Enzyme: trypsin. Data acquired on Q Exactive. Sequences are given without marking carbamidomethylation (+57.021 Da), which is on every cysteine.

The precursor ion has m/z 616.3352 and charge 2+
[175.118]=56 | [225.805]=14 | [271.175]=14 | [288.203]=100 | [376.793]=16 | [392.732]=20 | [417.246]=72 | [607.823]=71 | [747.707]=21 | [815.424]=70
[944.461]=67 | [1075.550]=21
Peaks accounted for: 288.203 y2 | 417.246 y3 | 607.823 p-NH3 2+ | 815.424 b7 | 944.461 b8 | 175.118 y1 | 1075.550 y9 | 271.175 y2-NH3
Putative peptide: RITEVTDELR (confidence 0.85)
PTMs: none; Elemental formula: C51H90N16O19; Calculated monoisotopic mass: 1230.6568 Da; Mass error: -0.8 ppm; Matched intensity: 87%; Bond coverage: 4 of 9; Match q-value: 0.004; Specificity: one end was not made by the enzyme